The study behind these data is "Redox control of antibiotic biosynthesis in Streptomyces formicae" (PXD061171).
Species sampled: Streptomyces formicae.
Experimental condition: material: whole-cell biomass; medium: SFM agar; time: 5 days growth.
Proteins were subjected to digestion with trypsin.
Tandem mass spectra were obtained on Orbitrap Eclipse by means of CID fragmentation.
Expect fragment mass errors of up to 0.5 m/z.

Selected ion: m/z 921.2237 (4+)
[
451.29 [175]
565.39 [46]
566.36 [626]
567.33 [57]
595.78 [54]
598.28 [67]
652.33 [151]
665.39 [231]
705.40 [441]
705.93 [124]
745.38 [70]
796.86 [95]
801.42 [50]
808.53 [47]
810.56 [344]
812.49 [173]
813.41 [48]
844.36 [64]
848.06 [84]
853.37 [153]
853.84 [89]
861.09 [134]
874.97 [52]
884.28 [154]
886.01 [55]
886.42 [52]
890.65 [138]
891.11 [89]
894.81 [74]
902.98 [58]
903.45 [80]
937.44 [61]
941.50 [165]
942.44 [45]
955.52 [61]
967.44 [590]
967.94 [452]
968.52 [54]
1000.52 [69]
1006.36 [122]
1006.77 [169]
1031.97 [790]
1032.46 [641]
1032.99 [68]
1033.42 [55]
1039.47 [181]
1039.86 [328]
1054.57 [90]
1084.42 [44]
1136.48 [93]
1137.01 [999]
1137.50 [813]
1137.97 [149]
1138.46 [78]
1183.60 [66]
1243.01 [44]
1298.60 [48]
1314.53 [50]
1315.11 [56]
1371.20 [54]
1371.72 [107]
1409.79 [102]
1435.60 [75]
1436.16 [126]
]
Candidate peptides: {"[+304.2071]-QSGGHGQYAIC[+57.0215]EIEVEPLPGGSGIEFVDK[+304.2071]": "99%"}
Modified residues: a TMTpro tag on the N-terminus, carbamidomethylation on C11 and a TMTpro tag on K29 | Monoisotopic mass: 3680.8642 Da | Mass error: +0.4 ppm
Peak labels:
451.29,y1+
566.36,y2+
567.33,y2+ isotope
595.78,b9++
652.33,b10++
665.39,y3+
705.40,y11++
796.86,b12++
810.56,y13++
812.49,y4+
813.41,y4+ isotope
853.37,b13++
874.97,y14++
941.50,y5+
942.44,y5+ isotope
967.44,b15++
1031.97,b16++
1054.57,y6+
1137.01,b18++
1314.53,b23++
1371.20,b24++
1409.79,y11+
1436.16,b25++